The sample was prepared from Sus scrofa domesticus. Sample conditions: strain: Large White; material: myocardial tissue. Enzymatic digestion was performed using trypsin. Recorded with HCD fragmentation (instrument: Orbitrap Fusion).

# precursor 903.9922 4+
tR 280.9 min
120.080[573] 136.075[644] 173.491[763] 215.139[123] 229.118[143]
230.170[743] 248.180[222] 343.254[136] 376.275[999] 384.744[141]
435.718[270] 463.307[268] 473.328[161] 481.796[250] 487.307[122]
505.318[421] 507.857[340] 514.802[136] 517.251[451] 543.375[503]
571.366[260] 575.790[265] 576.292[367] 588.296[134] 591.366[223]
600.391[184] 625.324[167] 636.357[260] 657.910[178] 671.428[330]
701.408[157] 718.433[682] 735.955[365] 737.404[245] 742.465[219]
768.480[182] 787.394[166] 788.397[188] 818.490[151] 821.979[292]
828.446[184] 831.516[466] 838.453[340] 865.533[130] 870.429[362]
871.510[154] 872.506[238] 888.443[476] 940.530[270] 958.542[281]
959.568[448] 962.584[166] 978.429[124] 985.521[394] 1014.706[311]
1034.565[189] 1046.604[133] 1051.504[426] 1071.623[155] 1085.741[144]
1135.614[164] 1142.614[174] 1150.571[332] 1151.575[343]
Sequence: (+229.16)-IVEFLQSFDEITAM(+15.99)TGDGVNDAPALK(+229.16)K(+229.16)
Confidence: secure, 99%
Calculated mass: 3611.9365 Da; Backbone bonds with an ion: 13 of 26; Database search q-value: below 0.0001; Observed mass: 3611.940 Da
Ion assignments:
m/z 120.080: F immonium
m/z 230.170: cleaved tag
m/z 343.254: b1
m/z 376.275: y1
m/z 507.857: y5++
m/z 543.375: y6++
m/z 571.366: b3
m/z 657.910: y8++
m/z 718.433: b4
m/z 735.955: y10++
m/z 821.979: y12++
m/z 831.516: b5
m/z 872.506: y13++
m/z 959.568: b6
m/z 1014.706: y5
m/z 1046.604: b7
m/z 1085.741: y6
Apparently also in the isolation window: (+229.16)-SGILAAESIFNQLTSENLQSK(+229.16) (3+, m/z 903.50): y2 463.307, b3 487.307, y3 591.366, b4 600.391, b5 671.428, b6 742.465, y5 818.490, b7 871.510, b8 958.542, y7 1034.565, b9 1071.623, y8 1135.614